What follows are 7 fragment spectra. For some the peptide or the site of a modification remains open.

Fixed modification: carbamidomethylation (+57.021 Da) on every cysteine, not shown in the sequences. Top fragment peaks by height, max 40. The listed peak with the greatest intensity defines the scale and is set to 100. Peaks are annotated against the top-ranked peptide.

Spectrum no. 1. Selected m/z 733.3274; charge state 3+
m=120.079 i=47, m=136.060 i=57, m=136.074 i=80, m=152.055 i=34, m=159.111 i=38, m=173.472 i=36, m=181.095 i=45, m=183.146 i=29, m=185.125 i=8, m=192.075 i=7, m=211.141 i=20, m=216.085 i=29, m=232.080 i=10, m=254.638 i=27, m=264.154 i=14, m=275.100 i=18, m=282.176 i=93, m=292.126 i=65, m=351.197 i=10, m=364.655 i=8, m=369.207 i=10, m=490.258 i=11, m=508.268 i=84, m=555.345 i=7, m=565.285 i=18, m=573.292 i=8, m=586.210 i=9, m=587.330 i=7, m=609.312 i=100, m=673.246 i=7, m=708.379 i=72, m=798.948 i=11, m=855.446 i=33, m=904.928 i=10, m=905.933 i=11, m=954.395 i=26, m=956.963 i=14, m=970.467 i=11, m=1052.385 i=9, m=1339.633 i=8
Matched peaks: y5+ 609.31, y2+ 282.18, y4+ 508.27, immonium Y 136.07, y6+ 708.38, b2+ 292.13, immonium F 120.08, y7+ 855.45, PL-CO internal 183.15, y4++ 254.64, PL internal 211.14, b2-NH3+ 275.10, y8+ 970.47, y4-H2O+ 490.26, y17-H3PO4++ 904.93, PLAS internal 369.21, b5+ 573.29, y1+ 185.13
Proposed sequence: YQPLASTAS[Phospho]DNDFVTPEPR[Label:13C(6)15N(4)] (toss-up, 60%); or YQPLAS[Phospho]TASDNDFVTPEPR[Label:13C(6)15N(4)] (long shot, 25%); or YQPLAST[Phospho]ASDNDFVTPEPR[Label:13C(6)15N(4)] (long shot, 15%)
These differ only in where the modification sits.

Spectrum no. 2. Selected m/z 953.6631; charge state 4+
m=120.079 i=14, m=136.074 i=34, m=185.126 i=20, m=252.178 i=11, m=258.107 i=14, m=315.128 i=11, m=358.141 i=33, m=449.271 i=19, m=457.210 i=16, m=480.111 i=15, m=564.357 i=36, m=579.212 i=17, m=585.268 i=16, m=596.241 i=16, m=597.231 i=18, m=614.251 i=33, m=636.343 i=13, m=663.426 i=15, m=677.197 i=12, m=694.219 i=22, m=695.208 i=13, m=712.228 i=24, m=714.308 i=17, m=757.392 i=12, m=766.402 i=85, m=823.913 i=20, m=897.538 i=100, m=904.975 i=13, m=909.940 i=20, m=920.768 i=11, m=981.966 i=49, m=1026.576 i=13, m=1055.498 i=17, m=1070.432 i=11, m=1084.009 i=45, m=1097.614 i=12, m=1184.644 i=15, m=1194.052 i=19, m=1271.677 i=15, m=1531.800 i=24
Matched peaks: no assignments
Proposed sequence: unidentified

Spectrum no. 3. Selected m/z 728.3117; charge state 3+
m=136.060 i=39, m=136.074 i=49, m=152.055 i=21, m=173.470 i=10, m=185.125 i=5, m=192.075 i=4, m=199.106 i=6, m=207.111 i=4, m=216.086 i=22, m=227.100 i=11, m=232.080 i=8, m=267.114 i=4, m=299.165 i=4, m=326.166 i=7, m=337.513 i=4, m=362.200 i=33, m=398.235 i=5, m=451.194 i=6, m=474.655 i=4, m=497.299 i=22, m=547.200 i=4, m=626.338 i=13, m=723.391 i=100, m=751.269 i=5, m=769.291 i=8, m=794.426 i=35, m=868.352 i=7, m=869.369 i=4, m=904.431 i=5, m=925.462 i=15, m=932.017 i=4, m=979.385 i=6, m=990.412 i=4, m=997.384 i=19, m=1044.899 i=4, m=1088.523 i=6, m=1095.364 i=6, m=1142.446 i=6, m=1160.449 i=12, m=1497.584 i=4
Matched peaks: y6+ 723.39, immonium Y 136.07, y7+ 794.43, y6++ 362.20, y4+ 497.30, b9-H3PO4+ 997.38, y8+ 925.46, y5+ 626.34, b10-H3PO4+ 1160.45, PE internal 227.10, b7-H3PO4+ 769.29, b8-H3PO4+ 868.35, PEV internal 326.17, PE-CO internal 199.11, y9+ 1088.52, b9+ 1095.36, b4-H3PO4+ 451.19, y3+ 398.24, y1+ 185.13, b8-H3PO4+ iso1 869.37, y2+ 299.17, a2+ 207.11
Proposed sequence: AYS[Phospho]FCGTVEYMAPEVVNR[Label:13C(6)15N(4)] (likely, 70%); or AYSFCGT[Phospho]VEYMAPEVVNR[Label:13C(6)15N(4)] (long shot, 30%)
These differ only in where the modification sits.

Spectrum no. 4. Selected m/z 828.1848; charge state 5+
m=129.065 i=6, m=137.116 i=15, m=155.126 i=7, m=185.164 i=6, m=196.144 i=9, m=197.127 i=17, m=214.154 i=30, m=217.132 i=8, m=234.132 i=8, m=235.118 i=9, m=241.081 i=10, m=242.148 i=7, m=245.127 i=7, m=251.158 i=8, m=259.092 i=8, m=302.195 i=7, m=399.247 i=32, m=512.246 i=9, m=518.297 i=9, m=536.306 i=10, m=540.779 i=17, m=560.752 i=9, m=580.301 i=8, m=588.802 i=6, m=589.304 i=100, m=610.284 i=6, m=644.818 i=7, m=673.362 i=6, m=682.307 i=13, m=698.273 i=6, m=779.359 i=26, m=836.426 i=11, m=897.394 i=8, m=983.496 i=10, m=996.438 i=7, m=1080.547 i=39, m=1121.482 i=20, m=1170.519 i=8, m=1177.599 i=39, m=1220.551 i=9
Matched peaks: no assignments
Proposed sequence: unknown

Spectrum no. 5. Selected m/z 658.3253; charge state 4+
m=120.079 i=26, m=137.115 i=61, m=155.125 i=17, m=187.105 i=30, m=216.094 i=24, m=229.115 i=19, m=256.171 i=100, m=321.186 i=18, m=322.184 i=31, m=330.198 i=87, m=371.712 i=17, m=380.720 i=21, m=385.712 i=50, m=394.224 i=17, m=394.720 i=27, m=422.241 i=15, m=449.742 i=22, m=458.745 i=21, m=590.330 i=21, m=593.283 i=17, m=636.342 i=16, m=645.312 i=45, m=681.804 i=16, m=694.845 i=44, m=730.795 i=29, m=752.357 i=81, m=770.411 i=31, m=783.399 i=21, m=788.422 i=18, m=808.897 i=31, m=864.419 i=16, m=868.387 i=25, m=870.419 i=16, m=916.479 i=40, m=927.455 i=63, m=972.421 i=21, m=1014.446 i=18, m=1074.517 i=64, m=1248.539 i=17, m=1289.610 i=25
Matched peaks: y2+ 256.17, y13++ 752.36, y9+ 1074.52, y8+ 927.46, y1-H2O+ 137.12, y11++ 645.31, y12++ 694.85, b9-H3PO4+ 916.48, y14++ 808.90, VS internal 187.11, b8-H3PO4++ 394.72, y2-NH3++ 120.08, y11+ 1289.61, b8-H2O+ 868.39, SQ internal 216.09, b6-H3PO4+ 590.33, y6+ 783.40, b9-H3PO4++ 458.75, ID internal 229.12, b9+ 1014.45, b8-H3PO4+ 788.42, y1+ 155.13, y10-NH3++ 593.28, y15-NH3++ 864.42, y5+ 636.34, y7+ 870.42, b4+ 422.24
Proposed sequence: K[Label:13C(6)15N(2)]LGDVS[Phospho]PTQIDVSQFGSFK[Label:13C(6)15N(2)]EDTK[Label:13C(6)15N(2)] (near certain, 99%)

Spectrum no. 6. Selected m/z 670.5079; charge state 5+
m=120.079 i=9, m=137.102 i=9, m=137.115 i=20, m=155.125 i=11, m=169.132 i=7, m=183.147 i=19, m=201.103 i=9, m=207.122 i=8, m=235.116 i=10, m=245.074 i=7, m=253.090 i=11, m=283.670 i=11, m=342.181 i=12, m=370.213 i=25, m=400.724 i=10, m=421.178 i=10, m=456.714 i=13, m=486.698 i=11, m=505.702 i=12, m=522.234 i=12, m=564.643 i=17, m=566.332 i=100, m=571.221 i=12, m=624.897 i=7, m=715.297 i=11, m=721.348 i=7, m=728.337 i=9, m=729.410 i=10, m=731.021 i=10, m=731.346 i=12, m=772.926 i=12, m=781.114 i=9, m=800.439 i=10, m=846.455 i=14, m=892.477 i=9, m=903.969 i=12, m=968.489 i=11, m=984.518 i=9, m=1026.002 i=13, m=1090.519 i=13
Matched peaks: y5+ 566.33, y3+ 370.21, y1-H2O+ 137.12, y15+++ 564.64, y15++ 846.46, y18++ 1026.00, y19++ 1090.52, b3+ 342.18, y14++ 772.93, y16++ 903.97, y17++ 968.49, HD internal 253.09, y1+ 155.13, b9-H3PO4++ 486.70, PIHDHD internal 715.30, y5++ 283.67, PH internal 235.12, y7++ 400.72, y7+ 800.44, y13++ 729.41, immonium F 120.08, y9+ 984.52, a2+ 201.10, PH-CO internal 207.12, ED internal 245.07
Proposed sequence: MPIHDHDS[Phospho]GVEDEDFSPR[Label:13C(6)15N(4)]PIPSPHPVSQK[Label:13C(6)15N(2)] (near certain, 99%)

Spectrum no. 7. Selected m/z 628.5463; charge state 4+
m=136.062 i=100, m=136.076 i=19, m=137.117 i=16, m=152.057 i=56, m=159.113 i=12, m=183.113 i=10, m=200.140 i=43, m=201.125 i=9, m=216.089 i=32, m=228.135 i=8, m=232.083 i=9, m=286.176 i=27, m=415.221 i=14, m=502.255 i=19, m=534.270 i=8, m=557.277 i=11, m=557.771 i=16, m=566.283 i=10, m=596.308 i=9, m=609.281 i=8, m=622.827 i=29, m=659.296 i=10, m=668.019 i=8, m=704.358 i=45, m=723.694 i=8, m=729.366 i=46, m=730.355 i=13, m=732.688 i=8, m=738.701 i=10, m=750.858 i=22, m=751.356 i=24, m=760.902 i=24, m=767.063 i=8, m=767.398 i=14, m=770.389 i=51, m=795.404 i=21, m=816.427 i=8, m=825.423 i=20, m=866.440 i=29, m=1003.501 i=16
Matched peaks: y11++ 704.36, a2+ 200.14, y10++ 622.83, y7+ 866.44, y2+ 286.18, y12++ 760.90, y6+ 795.40, y13++ 825.42, y8++ 502.26, immonium Y 136.08, y9-NH3++ 557.77, y8+ 1003.50, y3+ 415.22, y9-H2O++ 557.28, y9++ 566.28, y5+ 659.30, y16+++ 668.02, b2+ 228.14
Proposed sequence: NLS[Phospho]DSEK[Label:13C(6)15N(2)]ELYIQHAK[Label:13C(6)15N(2)]EDETR[Label:13C(6)15N(4)] (toss-up, 55%); or NLSDS[Phospho]EK[Label:13C(6)15N(2)]ELYIQHAK[Label:13C(6)15N(2)]EDETR[Label:13C(6)15N(4)] (toss-up, 45%)
These differ only in where the modification sits.

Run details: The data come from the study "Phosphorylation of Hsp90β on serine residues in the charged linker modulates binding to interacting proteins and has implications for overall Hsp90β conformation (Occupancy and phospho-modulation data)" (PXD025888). The sample analysed here came from Homo sapiens. The instrument in this experiment was Orbitrap Fusion.